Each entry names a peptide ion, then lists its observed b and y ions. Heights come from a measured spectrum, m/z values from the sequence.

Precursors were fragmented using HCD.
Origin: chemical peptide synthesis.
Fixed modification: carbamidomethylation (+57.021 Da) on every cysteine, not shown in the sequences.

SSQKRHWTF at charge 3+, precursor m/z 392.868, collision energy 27
166.086|100 "y1",
506.260|58 "b8++",
545.283|49 "y8++",
267.134|25 "y2",
455.736|23 "b7++",
362.696|21 "b6++",
501.767|15 "y7++",
437.738|8 "y6++",
175.071|5 "b2"

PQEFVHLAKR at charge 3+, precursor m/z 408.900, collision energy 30
487.335|100 "y4",
374.251|71 "y3",
624.394|67 "y5",
312.701|58 "y5++",
500.290|44 "y8++",
175.119|43 "y1",
369.682|30 "b6++",
564.320|28 "y9++",
502.230|25 "b4",
601.298|23 "b5",
355.161|22 "b3",
435.769|21 "y7++",
723.462|21 "y6",
226.119|20 "b2",
870.531|15 "y7",
303.214|13 "y2",
244.171|11 "y4++",
362.235|9 "y6++"

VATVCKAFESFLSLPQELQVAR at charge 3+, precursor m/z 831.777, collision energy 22
940.521|100 "y8",
470.764|46 "y8++",
1140.637|16 "y10",
677.347|15 "b12++",
720.863|14 "b13++",
527.306|8 "y9++",
1553.803|7 "b14",
620.805|6 "b11++",
1053.605|6 "y9",
777.405|6 "b14++",
1240.603|5 "b11",
345.224|5 "y3",
246.156|4 "y2",
1006.503|4 "b9",
473.283|3 "y4",
1124.588|3 "b20++",
547.271|3 "b10++",
659.354|3 "b6",
175.119|3 "y1"

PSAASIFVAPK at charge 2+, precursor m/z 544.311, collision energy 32
990.562|100 "y10",
244.166|94 "y2",
903.530|66 "y9",
185.092|49 "b2",
315.203|46 "y3",
761.456|42 "y7",
832.493|37 "y8",
256.129|34 "b3",
561.340|26 "y5",
327.166|23 "b4",
414.271|15 "y4",
147.113|11 "y1",
414.198|9 "b5",
674.424|8 "y6",
527.282|8 "b6",
674.351|7 "b7",
773.419|4 "b8",
844.456|4 "b9"

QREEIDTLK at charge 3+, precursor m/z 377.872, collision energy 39
147.113|100 "y1",
543.252|52 "b4",
260.197|42 "y2",
476.271|36 "y4",
361.245|24 "y3",
285.167|20 "b2",
414.210|19 "b3",
656.336|6 "b5",
771.363|5 "b6",
589.356|3 "y5",
272.130|2 "b4++",
207.608|1 "b3++"

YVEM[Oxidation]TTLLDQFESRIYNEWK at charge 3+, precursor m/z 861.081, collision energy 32
263.139|100 "b2",
333.192|93 "y2",
864.423|90 "y13++",
1022.013|80 "y16++",
920.965|80 "y14++",
971.489|66 "y15++",
807.881|58 "y12++",
1095.530|49 "y17++",
1095.558|49 "y8",
865.409|46 "b14++",
750.367|45 "y11++",
392.182|36 "b3",
147.113|35 "y1",
1160.052|29 "y18++",
576.278|28 "y4",
1614.755|24 "y12",
1499.728|18 "y11",
739.341|18 "y5",
539.217|11 "b4",
686.338|10 "y10++"

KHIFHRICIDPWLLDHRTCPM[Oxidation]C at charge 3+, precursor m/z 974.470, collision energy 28
660.853|100 "b10++",
1320.699|63 "b10",
801.355|57 "y12++",
423.137|31 "y3",
179.048|31 "y1",
973.017|29 "b15++",
977.375|29 "y7",
858.961|27 "b13++",
915.503|25 "b14++",
802.419|21 "b12++",
1601.702|19 "y12",
1092.402|15 "y8",
266.161|14 "b2",
379.245|11 "b3",
489.191|10 "y7++",
1328.624|9 "y20++",
1272.082|8 "y19++",
1198.548|7 "y18++",
709.380|7 "b11++",
546.705|6 "y8++",
526.314|6 "b4"

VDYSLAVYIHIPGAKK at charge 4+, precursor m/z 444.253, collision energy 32
500.319|100 "y5",
513.808|45 "y9++",
375.735|38 "y7++",
750.462|29 "y7",
563.343|28 "y10++",
613.403|25 "y6",
598.861|23 "y11++",
147.113|22 "y1",
215.103|16 "b2",
432.277|16 "y8++",
465.198|12 "b4",
863.546|9 "y8",
698.919|9 "y13++",
250.663|8 "y5++",
378.166|8 "b3",
1026.609|7 "y9",
275.208|7 "y2",
655.403|7 "y12++",
403.266|6 "y4",
649.319|6 "b6",
578.282|6 "b5",
342.875|2 "y9+++",
375.897|2 "y10+++",
346.245|2 "y3",
307.205|1 "y6++",
1125.678|1 "y10"

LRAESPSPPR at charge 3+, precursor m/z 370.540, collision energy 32
175.119|100 "y1",
369.224|97 "y3",
557.304|87 "b5",
272.172|40 "y2",
456.257|35 "y4",
470.272|33 "b4",
553.309|18 "y5",
185.116|10 "y3++",
277.158|8 "y5++"

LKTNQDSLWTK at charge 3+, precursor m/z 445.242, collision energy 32
248.160|100 "y2",
434.240|98 "y3",
634.356|54 "y5",
147.113|45 "y1",
547.324|32 "y4",
749.383|25 "y6",
242.186|25 "b2",
610.817|20 "y10++",
457.277|10 "b4",
343.234|8 "b3",
229.142|7 "b4++",
787.394|7 "b7",
350.685|6 "b6++",
700.362|5 "b6",
293.171|5 "b5++",
274.166|3 "y4++",
1092.532|3 "y9",
991.484|3 "y8",
877.441|3 "y7",
594.306|3 "b10++",
585.336|2 "b5",
217.624|2 "y3++",
900.479|1 "b8",
394.201|1 "b7++",
317.682|1 "y5++",
496.246|1 "y8++"

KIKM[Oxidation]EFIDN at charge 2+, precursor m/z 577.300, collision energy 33
133.061|100 "y1",
248.088|87 "y2",
511.273|67 "b8++",
397.217|39 "b6++",
793.428|35 "b6",
906.512|25 "b7",
242.186|23 "b2",
453.760|18 "b7++",
646.359|16 "b5",
370.281|13 "b3",
1021.539|9 "b8",
361.172|9 "y3",
912.413|9 "y7",
1025.497|6 "y8",
517.317|5 "b4",
323.683|3 "b5++",
508.240|3 "y4"

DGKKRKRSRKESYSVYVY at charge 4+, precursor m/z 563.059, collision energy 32
657.029|100 "b16+++",
182.081|49 "y1",
602.675|44 "b15+++",
690.052|39 "b17+++",
903.508|9 "b15++",
985.040|9 "b16++",
281.150|8 "y2",
569.652|4 "b14+++",
853.974|1 "b14++",
585.347|1 "b5",
540.641|1 "b13+++",
457.276|1 "b11+++",
444.213|1 "y3",
435.275|1 "b7++",
556.842|1 "b9++"

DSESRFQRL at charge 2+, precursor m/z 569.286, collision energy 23
511.773|100 "y8++",
403.735|32 "y6++",
503.739|13 "b8++",
563.330|4 "y4",
575.242|3 "b5",
850.369|3 "b7",
203.066|1 "b2",
468.257|1 "y7++",
722.310|1 "b6",
416.262|1 "y3",
288.203|1 "y2"

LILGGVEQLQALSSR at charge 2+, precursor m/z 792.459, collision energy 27
227.175|100 "b2",
1031.548|79 "y9",
1244.659|70 "y12",
533.304|53 "y5",
774.447|46 "y7",
175.119|46 "y1",
679.375|45 "y13++",
349.183|35 "y3",
1357.743|27 "y13",
902.505|26 "y8",
661.363|23 "y6"